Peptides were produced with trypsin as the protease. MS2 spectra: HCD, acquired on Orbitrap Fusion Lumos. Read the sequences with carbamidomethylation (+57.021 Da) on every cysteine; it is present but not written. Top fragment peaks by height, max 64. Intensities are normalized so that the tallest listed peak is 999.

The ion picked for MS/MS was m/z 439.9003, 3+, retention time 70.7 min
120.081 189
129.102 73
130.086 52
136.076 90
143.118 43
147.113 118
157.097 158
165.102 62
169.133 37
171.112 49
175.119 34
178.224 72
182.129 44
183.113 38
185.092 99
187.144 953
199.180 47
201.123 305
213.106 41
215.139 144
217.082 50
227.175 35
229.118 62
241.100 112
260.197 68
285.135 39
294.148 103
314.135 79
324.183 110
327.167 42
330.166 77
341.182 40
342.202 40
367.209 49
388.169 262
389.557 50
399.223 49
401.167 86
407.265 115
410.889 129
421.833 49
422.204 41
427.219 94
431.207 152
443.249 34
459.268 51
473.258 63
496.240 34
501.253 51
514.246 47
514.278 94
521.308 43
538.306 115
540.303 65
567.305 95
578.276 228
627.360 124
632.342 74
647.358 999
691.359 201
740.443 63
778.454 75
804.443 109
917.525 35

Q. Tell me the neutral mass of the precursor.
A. From (m/z − 1.00728) × 3 we get 1316.679 Da.

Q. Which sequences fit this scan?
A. SPTDILLFHM(+15.99)K
Conf.: secure, 98%

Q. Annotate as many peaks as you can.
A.
ion	m/z
imm F	120.081
y1-H2O+	129.102
y1-NH3+	130.086
y1+	147.113
a2+	157.097
b2+	185.092
y2+	294.148
internal PTD	314.135
internal TDI	330.166
internal DIL	342.202
y3-CH4SO+	367.209
b4+	401.167
y10+++	410.889
internal PTDI	427.219
y3+	431.207
internal TDIL	443.249
y7++	459.268
b5-H2O+	496.240
b5+	514.246
y4-CH4SO+	514.278
internal PTDIL	540.303
y9++	567.305
y4+	578.276
y5-CH4SO+	627.360
y5+	691.359
y6-CH4SO+	740.443
y6+	804.443
y7+	917.525